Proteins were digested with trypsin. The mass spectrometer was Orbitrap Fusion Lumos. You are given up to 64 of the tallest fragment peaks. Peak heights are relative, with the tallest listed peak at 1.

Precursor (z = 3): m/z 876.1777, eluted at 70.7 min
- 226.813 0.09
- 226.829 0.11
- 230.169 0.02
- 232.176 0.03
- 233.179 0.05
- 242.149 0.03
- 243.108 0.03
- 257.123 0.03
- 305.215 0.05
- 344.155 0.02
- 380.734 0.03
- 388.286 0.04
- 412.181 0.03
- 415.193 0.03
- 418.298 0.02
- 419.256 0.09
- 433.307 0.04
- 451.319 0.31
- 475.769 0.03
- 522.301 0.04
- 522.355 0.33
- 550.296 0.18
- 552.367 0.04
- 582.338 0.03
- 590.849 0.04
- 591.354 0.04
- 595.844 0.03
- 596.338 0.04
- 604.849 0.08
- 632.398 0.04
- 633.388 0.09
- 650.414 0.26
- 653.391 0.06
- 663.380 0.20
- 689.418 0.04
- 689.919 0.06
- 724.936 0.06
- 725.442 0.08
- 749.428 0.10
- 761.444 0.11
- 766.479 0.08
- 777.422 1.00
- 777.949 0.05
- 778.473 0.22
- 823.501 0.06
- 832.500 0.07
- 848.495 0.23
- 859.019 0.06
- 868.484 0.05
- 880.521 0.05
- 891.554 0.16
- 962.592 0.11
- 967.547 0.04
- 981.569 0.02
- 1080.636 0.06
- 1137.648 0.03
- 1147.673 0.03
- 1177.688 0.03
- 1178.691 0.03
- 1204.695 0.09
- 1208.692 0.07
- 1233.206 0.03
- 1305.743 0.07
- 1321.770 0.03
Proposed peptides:
#1 K[TMTpro]GYINSLGALTGGQALQQAK[TMTpro] 0.90
#2 [TMTpro]-KGYINSLGALTGGQALQQAK[TMTpro] 0.10
Localization is not certain.
Modified residues: a TMTpro tag on K1 and a TMTpro tag on K20; Chemical formula: C104[13C]14H198N28[15N]4O34; Calculated mass: 2625.5099 Da; Mass error: +0.5 ppm; Share of listed intensity explained: 46%; Bond coverage: 16 of 19; Measured neutral mass: 2625.511 Da
Explained peaks for the first candidate: internal-LQ 242.149, internal-GGQ 243.108, internal-QQ 257.123, tag ion 305.215, internal-TGGQ 344.155, y1-H2O+ 433.307, y1+ 451.319, b6-NH3++ 475.769, y2+ 522.355, b9-H2O++ 595.844, b9-NH3++ 596.338, b9++ 604.849, y3-NH3+ 633.388, y3+ 650.414, b3+ 653.391, y4-NH3+ 761.444, b4+ 766.479, y4+ 778.473, b15++ 868.484, b5+ 880.521, y5+ 891.554, y6+ 962.592, b6+ 967.547, b7+ 1080.636, b8+ 1137.648, y8+ 1147.673, y9+ 1204.695, b9+ 1208.692, y10+ 1305.743, b10+ 1321.770